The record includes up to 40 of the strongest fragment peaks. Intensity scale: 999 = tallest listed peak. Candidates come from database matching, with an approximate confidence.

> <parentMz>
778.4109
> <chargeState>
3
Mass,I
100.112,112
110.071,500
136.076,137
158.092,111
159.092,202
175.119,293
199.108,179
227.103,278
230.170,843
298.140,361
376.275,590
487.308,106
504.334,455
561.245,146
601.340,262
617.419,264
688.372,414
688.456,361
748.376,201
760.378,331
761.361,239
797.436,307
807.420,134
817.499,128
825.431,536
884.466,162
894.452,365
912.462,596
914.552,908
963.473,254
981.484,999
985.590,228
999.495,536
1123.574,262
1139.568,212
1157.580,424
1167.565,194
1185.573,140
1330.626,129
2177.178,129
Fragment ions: 110.071 (imm H), 136.076 (imm Y), 159.092 (imm W), 199.108 (internal PE-CO), 227.103 (internal PE), 230.170 (cleaved tag), 298.140 (internal APE), 376.275 (y1), 487.308 (y2-NH3), 504.334 (y2), 601.340 (b3), 617.419 (y3), 688.372 (b4), 688.456 (y4), 797.436 (a5), 807.420 (b5-H2O), 817.499 (y5), 825.431 (b5), 884.466 (a6), 894.452 (b6-H2O), 912.462 (b6), 914.552 (y6), 981.484 (b7-H2O), 985.590 (y7), 999.495 (b7), 1157.580 (a8), 1167.565 (b8-H2O), 1185.573 (b8), 1330.626 (b9-H2O)
Peptide: (+229.16)-ELESHSSWYAPEALQK(+229.16) - 99%
Mass error: +0.2 ppm
Explained intensity: 82%
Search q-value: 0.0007
Protein: Stromal interaction molecule 1 (STIM1, Q13586)
Species: Homo sapiens
Residues the ladder does not order: E1-E3

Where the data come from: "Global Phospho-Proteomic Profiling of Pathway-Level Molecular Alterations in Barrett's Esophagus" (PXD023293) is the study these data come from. Sample source (organism): Homo sapiens. Experimental condition: material: esophageal biopsy; multiplexed: Barrett's esophagus, paired adjacent normal and non-Barrett's control biopsies. Digestion of the proteins employed trypsin. The data come from Q Exactive HF-X. Fragment m/z values are singly charged equivalents where a charge could be assigned, and as recorded otherwise.